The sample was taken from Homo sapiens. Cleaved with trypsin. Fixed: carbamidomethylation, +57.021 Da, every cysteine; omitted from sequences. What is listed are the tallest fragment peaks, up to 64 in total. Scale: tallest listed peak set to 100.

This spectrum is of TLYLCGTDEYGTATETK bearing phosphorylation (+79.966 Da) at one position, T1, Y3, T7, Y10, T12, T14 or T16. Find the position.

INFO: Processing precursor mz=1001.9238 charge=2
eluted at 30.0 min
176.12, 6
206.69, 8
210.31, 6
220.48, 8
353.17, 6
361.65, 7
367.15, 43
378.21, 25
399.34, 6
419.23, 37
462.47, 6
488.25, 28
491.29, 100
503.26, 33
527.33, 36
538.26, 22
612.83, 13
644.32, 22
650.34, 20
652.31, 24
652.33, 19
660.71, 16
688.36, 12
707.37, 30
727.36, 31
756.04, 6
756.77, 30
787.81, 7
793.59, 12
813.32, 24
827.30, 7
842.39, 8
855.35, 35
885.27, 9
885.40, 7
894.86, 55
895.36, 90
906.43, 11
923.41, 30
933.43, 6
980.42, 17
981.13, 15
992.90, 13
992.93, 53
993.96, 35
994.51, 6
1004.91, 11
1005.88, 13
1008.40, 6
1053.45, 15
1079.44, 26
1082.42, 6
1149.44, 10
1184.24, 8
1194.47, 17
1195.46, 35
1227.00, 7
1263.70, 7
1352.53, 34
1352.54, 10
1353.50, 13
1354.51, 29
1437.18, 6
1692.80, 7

Ion(s) y6 at 650.34, y7 at 707.37 and b11 at 1353.50: match for Y10, no match for T12. Modification at Y10 explains b9 at 1053.45, y9 at 1079.44 and y10 at 1194.47; modification at T7 does not. Ion evidence (y6 at 650.34, y7 at 707.37 and b11 at 1353.50) fits Y10, not T14. Answer: Y10 (TLYLCGTDEY(ph)GTATETK).

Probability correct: 0.99
Peak labels:
378.21	b3
491.29	b4
650.34	y6
707.37	y7
756.77	y13²⁺
813.32	y14²⁺
894.86	y15²⁺
895.36	y15²⁺ 13C
992.93	prec-H2O²⁺
1053.45	b9
1079.44	y9
1194.47	y10
1352.53	y12
1353.50	b11